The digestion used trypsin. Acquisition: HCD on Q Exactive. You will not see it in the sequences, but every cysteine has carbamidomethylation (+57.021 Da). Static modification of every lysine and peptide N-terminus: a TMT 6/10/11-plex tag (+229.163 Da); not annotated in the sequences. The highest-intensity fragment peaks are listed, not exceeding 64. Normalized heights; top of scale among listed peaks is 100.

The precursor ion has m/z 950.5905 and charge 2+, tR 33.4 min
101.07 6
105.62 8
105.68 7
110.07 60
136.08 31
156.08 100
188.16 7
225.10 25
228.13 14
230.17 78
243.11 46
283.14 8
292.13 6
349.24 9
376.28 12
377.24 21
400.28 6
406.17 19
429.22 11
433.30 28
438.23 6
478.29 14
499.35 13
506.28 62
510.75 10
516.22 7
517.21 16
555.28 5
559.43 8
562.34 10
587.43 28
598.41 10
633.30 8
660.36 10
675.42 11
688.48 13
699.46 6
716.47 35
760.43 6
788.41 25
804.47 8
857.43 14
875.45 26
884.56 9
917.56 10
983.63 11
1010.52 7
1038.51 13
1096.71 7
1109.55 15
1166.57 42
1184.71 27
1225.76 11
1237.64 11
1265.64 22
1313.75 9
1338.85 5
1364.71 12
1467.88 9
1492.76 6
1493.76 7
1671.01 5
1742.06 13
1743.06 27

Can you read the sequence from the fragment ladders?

For the precursor at m/z 950.5905 in charge state 2+, the neutral mass is 1899.166 Da.

The y series goes from the C-terminus, and its starting value is water plus a proton (19.018):
y1 376.28: +357.26 = K(+229.16)
y2 433.30: +57.02 = G
y3 562.34: +129.04 = E
y4 675.42: +113.08 = L/I
y5 804.47: +129.05 = E
y6 917.56: +113.09 = L/I
y ion 1184.71: +267.15 = a gap that this step does not resolve
y ion 1313.75: +129.04 = E
From the final y ion to the full peptide (MH+): 586.42 = K(+229.16) with the terminal +229.16

Beginning at a proton (1.007), read the b ions from the N-terminus:
b1 587.43: +586.42 = K(+229.16) with the terminal +229.16
b2 716.47: +129.04 = E
b4 884.56: +168.09 = a gap, perhaps A + P
b5 983.63: +99.07 = V
b6 1096.71: +113.08 = L/I
b7 1225.76: +129.05 = E
b8 1338.85: +113.09 = L/I
b9 1467.88: +129.03 = E
Last b -> MH+ - H2O (whole peptide): 414.28 = a gap, perhaps G + K(+229.16)

Partial sequence: KE[gap 168.09]VLELEGK. Leu and Ile weigh the same, so both are written L.

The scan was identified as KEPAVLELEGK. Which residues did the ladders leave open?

PA accounts for the 168.09 gap (calc. 168.090).
The whole peptide comes to 1899.165 Da, against 1899.166 measured.

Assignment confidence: 99%
Identified fragments: 376.28 [y1 +K]; 433.30 [y2 +G]; 562.34 [y3 +E]; 675.42 [y4 +L]; 804.47 [y5 +E]; 917.56 [y6 +L]; 1184.71 [y9 +PAV]; 1313.75 [y10 +E]; 587.43 [b1 +K]; 716.47 [b2 +E]; 884.56 [b4 +PA]; 983.63 [b5 +V]; 1096.71 [b6 +L]; 1225.76 [b7 +E]; 1338.85 [b8 +L]; 1467.88 [b9 +E]; 559.43 [a1]; 688.48 [a2]; 230.17 [whole tag]